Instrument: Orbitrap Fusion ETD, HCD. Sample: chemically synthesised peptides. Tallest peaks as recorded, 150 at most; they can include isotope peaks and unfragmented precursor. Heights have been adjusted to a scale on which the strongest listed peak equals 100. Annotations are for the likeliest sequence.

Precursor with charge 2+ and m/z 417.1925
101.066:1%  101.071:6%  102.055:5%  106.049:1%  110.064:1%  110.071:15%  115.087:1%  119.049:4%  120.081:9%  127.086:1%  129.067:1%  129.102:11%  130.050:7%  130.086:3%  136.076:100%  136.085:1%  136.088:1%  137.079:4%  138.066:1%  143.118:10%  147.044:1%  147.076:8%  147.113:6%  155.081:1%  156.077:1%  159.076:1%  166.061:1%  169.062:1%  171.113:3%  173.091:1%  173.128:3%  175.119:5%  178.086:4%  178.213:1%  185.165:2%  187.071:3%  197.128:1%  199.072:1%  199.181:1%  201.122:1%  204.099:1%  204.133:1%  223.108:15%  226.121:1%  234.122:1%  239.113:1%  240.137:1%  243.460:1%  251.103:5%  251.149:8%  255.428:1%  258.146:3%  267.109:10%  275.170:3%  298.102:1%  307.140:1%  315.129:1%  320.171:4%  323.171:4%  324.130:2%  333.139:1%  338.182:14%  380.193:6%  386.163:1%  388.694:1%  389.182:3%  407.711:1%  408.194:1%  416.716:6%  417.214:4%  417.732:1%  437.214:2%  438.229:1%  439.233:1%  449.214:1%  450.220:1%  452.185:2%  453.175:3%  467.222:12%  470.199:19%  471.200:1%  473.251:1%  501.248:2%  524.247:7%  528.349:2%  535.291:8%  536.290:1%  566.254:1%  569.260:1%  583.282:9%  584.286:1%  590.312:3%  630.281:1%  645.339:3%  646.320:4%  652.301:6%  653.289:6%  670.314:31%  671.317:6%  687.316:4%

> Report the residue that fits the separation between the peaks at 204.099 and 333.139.
Spacing 129.040 -> glutamate (E), residue mass 129.043.

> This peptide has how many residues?
Residue count: 7.

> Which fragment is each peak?
- 136.076: immonium Y
- 670.314: y6
- 470.199: y4
- 110.071: immonium H
- 223.108: a2
- 338.182: SIH internal
- 467.222: SIHE internal
- 267.109: HE internal
- 583.282: y5
- 147.076: y1
- 251.149: IH internal
- 130.050: y1-NH3
- 101.071: immonium Q
- 380.193: IHE internal
- 671.317: y6 iso1
- 653.289: y6-NH3
- 652.301: y6-H2O
- 251.103: b2
- 102.055: immonium E
- 320.171: SIH-H2O internal
- 137.079: immonium Y iso1
- 687.316: b6
- 453.175: y4-NH3
- 173.128: SI-CO internal
- 187.071: y2-NH3
- 452.185: y4-H2O
- 324.130: HEG internal
- 501.248: b4
- 437.214: IHEG internal
- 566.254: y5-NH3
- 408.194: parent-H2O^2
- 630.281: b5
- 204.099: y2
- 473.251: a4
- 315.129: y3-H2O
- 584.286: y5 iso1
- 239.113: HE-CO internal
- 471.200: y4 iso1
- 333.139: y3
- 201.122: SI internal
- 129.067: y1-H2O

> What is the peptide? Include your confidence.
YSIHEGQ (confidence 99%)

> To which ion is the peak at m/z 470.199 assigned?
At m/z 470.199: y4, corresponding to the last 4 residues (HEGQ), charge 1+.

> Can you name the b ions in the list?
b2, b4, b5 and b6.

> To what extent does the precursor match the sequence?
The m/z calculates to 417.1930, so the error is -1.3 ppm.

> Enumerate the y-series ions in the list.
y1, y2, y3, y4, y5 and y6.